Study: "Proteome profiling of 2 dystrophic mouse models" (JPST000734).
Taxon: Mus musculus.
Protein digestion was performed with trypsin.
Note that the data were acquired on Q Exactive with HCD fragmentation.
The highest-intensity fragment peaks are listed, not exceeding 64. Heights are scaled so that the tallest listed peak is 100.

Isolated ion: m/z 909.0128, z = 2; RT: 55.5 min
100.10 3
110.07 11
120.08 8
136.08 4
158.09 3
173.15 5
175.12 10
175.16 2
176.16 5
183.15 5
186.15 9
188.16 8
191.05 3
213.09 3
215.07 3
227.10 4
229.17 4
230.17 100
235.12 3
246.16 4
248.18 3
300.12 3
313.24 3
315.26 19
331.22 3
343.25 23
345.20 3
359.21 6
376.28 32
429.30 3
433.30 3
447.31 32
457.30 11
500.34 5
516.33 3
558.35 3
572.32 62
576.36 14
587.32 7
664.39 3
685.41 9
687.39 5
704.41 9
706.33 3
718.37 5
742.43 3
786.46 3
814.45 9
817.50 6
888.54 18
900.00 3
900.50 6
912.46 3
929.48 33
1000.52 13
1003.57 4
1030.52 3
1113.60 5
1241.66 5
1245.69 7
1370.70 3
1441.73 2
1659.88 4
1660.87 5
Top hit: (tmt)-LNDLEDALQQ(deam)AK(tmt) (strong, 90%)
Formula: C73[13C]8H135N17[15N]2O27
Precursor error: +7.0 ppm
Explained intensity: 73%
Bond coverage: 11 of 11
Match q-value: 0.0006
Measured neutral mass: 1816.011 Da
Order not fixed by the main ion series: none
Ions assigned:
230.17 whole tag
572.32 b3
929.48 b6
376.28 y1
447.31 y2
343.25 b1
315.26 a1
888.54 y6
576.36 y3
1000.52 b7
457.30 b2
814.45 b5
704.41 y4
685.41 b4
1245.69 y9
817.50 y5
900.50 precursor-NH3(2+)
1113.60 b8
687.39 y4-NH3
1241.66 b9
1003.57 y7
429.30 a2
1370.70 b10
558.35 y3-H2O
786.46 a5
912.46 b6-NH3
900.00 precursor-H2O(2+)
1441.73 b11